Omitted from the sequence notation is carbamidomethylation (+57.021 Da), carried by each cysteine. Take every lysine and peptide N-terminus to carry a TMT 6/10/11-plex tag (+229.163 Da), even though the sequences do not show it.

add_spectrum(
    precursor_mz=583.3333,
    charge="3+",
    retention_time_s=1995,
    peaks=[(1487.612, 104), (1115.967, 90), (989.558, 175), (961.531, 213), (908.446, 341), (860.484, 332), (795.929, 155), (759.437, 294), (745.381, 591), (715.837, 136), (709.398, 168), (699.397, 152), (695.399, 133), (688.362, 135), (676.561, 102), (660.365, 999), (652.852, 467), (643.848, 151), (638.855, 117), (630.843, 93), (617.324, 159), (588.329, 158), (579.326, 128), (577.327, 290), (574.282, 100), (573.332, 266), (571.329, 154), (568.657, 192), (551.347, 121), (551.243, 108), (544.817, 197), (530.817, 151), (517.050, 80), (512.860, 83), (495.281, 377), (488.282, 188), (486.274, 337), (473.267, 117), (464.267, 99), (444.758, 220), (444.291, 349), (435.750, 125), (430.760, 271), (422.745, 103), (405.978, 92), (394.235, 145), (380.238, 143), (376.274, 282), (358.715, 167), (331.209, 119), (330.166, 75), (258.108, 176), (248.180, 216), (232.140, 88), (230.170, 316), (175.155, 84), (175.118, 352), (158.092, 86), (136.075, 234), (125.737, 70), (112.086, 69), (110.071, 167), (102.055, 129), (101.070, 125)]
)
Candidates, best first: {"RVGSSATTVSEIVGR": "99%"}
Modifications: only the fixed ones | Calculated monoisotopic mass: 1746.9791 Da | Error: -0.6 ppm | Matched intensity: 56% | Backbone bonds with an ion: 10 of 14 | Organism: Felis catus | Measured neutral mass: 1746.978 Da
Assignments:
mz,ion
102.06,E immonium
112.09,R-NH3 immonium
158.09,y1-NH3
175.12,y1
230.17,whole tag
232.14,y2
330.17,SEI internal
331.21,y3
358.72,b5++
394.24,b6++
435.75,b7-H2O++
444.29,y4
444.76,b7++
486.27,b8-H2O++
495.28,b8++
544.82,b9++
573.33,y5
577.33,parent-H2O+++
579.33,b10-H2O++
588.33,b10++
643.85,b11-H2O++
652.85,b11++
660.37,y6
699.40,b5-NH3
709.40,b12++
759.44,y7
860.48,y8
961.53,y9
989.56,b8

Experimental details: Organism(s): Felis catus. Experimental condition: material: kidney medulla. Proteins were subjected to digestion with trypsin. Instrument for these spectra: Orbitrap Fusion Lumos.